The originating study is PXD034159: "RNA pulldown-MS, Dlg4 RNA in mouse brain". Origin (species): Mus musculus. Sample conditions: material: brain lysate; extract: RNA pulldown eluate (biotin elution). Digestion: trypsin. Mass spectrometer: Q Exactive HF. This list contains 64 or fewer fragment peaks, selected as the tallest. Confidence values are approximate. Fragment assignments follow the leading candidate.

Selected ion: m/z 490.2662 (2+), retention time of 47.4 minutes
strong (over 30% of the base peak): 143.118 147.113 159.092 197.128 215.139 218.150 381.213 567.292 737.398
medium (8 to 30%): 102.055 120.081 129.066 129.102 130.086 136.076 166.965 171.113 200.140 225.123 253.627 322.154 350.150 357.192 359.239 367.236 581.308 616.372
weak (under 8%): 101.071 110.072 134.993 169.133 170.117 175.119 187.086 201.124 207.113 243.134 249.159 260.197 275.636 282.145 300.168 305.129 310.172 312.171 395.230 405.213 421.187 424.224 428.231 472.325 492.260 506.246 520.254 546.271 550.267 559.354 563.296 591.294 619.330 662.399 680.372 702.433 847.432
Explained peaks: 102.055: a1+ | 129.102: y1-H2O+ | 130.086: y1-NH3+ | 136.076: imm Y | 143.118: IG-CO internal | 147.113: y1+ | 159.092: imm W | 171.113: IG internal | 200.140: y2-H2O+ | 201.124: y2-NH3+ | 215.139: a2+ | 218.150: y2+ | 225.123: b2-H2O+ | 243.134: b2+ | 275.636: y4-NH3++ | 282.145: b3-H2O+ | 300.168: LW internal | 322.154: WY-CO internal | 350.150: WY internal | 357.192: GLW internal | 381.213: y3+ | 395.230: b4-H2O+ | 421.187: WYA internal | 520.254: GLWY internal | 550.267: y4-NH3+ | 567.292: y4+ | 581.308: b5-H2O+ | 680.372: y5+ | 737.398: y6+
Match: EIGLWYAK
Match probability: 0.99
Formula: C48H70N10O12; Theoretical neutral mass: 978.5175 Da; Backbone bonds with an ion: 6 of 7; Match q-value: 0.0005; Species: Mus musculus; Observed mass: 978.518 Da; Stretches of unproven order: E1-I2